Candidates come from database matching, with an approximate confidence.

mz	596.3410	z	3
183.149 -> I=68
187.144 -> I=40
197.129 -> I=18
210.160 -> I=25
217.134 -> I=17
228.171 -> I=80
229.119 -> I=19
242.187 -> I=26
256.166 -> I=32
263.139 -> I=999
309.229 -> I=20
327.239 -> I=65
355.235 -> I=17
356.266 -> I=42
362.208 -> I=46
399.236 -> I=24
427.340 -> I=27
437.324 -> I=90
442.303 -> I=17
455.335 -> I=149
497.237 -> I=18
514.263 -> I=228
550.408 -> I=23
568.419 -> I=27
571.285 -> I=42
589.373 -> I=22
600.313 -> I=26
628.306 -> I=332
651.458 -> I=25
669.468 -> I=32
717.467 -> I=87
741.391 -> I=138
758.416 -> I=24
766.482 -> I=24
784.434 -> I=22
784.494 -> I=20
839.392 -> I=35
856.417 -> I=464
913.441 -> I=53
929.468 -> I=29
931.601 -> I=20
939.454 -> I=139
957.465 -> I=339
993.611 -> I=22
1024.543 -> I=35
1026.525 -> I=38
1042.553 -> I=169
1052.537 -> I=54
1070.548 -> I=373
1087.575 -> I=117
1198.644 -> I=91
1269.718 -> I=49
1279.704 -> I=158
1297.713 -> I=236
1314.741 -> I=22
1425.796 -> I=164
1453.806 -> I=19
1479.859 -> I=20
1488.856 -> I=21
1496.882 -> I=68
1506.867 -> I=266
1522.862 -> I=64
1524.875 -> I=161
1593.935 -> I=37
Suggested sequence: REIDGGLDTIKVKVPF - 99%
Monoisotopic mass: 1785.9989 Da; Error: +1.3 ppm; Explained intensity: 84%; Cleavages seen: 12 of 15; Species: Caenorhabditis elegans; Measured neutral mass: 1786.001 Da; Cleavage: one end was not made by the enzyme; Order taken from the database: R1-I3, P15-F16
Annotation:
internal VP: 197.13
internal KV: 228.17
internal ID: 229.12
internal IK: 242.19
y2+: 263.14
internal VKV: 327.24
internal KVK: 356.27
y3+: 362.21
b3+: 399.24
internal TIKV: 442.30
internal KVKV: 455.34
b4-NH3+: 497.24
b4+: 514.26
b5+: 571.29
y5+: 589.37
a6+: 600.31
b6+: 628.31
y6+: 717.47
b7+: 741.39
b8-NH3+: 839.39
b8+: 856.42
a9+: 929.47
y8+: 931.60
b9-H2O+: 939.45
b9+: 957.47
a10+: 1042.55
b10-H2O+: 1052.54
b10+: 1070.55
b11+: 1198.64
a12+: 1269.72
b12-H2O+: 1279.70
b12+: 1297.71
b13+: 1425.80
a14+: 1496.88
b14-H2O+: 1506.87
b14+: 1524.88

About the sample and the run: The sample material stems from Caenorhabditis elegans. The sample: strain: syp-4::ha(ie29); gfp::cosa-1(meIs8); genotype: HA-tagged SYP-4, GFP-tagged COSA-1; material: meiotic nuclei from germline; time: young adult (48 hours after L1); medium: peptone-enriched nematode growth medium with E. coli OP50; treatment: bait: anti-HA antibody (SYP-4::HA); extract: anti-HA immunoprecipitation, in-gel digestion. Digestion enzyme: chymotrypsin.